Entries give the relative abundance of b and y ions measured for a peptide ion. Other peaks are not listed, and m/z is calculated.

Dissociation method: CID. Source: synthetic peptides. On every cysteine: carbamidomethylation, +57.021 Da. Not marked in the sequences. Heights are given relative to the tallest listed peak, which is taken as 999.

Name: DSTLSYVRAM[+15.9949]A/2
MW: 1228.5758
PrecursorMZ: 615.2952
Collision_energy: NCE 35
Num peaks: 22
203.0663 10 b2
237.0903 40 y2
282.1521 20 y5++
304.1139 60 b3
308.1275 90 y3
417.1980 130 b4
461.7351 20 b8++
464.2286 569 y4
497.2536 30 b9++
504.2300 140 b5
514.2657 200 y9++
557.7817 40 y10++
563.2970 609 y5
570.7713 679 b10++
667.2933 120 b6
726.3604 480 y6
766.3618 200 b7
813.3923 999 y7
922.4629 210 b8
926.4764 150 y8
993.5000 100 b9
1027.5240 30 y9

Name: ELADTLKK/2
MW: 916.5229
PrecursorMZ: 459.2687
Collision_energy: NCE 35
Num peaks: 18
147.1128 190 y1
243.1339 170 b2
245.1734 30 y4++
275.2078 130 y2
302.6869 50 y5++
314.1711 30 b3
338.2054 290 y6++
386.2160 250 b7++
388.2918 100 y3
394.7475 450 y7++
429.1980 110 b4
489.3395 789 y4
530.2457 40 b5
604.3665 350 y5
643.3297 120 b6
675.4036 999 y6
771.4247 210 b7
788.4876 60 y7